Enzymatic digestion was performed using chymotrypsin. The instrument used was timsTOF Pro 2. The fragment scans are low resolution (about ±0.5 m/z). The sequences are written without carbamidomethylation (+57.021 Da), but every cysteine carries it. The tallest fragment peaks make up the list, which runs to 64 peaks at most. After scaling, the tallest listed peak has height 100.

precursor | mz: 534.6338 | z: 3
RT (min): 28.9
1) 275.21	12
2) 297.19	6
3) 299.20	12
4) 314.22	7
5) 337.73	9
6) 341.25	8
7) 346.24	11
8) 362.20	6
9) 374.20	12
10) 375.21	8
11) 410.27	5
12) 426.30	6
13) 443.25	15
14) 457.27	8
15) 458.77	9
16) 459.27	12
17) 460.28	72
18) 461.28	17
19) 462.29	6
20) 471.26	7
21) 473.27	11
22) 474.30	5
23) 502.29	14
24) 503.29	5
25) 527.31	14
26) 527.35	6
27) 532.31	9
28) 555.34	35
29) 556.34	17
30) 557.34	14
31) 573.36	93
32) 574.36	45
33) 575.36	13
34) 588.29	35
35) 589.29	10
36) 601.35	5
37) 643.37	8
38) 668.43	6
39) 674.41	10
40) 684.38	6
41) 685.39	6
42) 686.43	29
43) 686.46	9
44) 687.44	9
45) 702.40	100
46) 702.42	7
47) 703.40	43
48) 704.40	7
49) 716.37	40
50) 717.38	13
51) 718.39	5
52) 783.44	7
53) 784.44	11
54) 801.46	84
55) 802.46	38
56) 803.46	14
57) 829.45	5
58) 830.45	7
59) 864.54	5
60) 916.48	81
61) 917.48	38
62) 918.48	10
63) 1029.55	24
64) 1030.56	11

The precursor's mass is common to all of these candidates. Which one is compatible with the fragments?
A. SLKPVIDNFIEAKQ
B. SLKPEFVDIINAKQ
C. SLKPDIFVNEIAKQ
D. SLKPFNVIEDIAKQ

B
The matched b and y ions number 5 for A, 13 for B, 9 for C and 10 for D.

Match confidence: near certain, 99%
Explained peaks:
275.21 → y(2)
346.24 → y(3)
426.30 → b(4)
443.25 → y(4)-NH3
458.77 → b(8)^2+
460.28 → y(4)
461.28 → y(4) isotope
527.31 → a(5)
555.34 → b(5)
573.36 → y(5)
574.36 → y(5) isotope
668.43 → y(6)-H2O
674.41 → a(6)
684.38 → b(6)-H2O
685.39 → b(6)-NH3
686.43 → y(6)
702.40 → b(6)
784.44 → y(7)-NH3 or b(7)-NH3
801.46 → y(7) or b(7)
916.48 → b(8)
917.48 → b(8) isotope
1029.55 → b(9)
1030.56 → b(9) isotope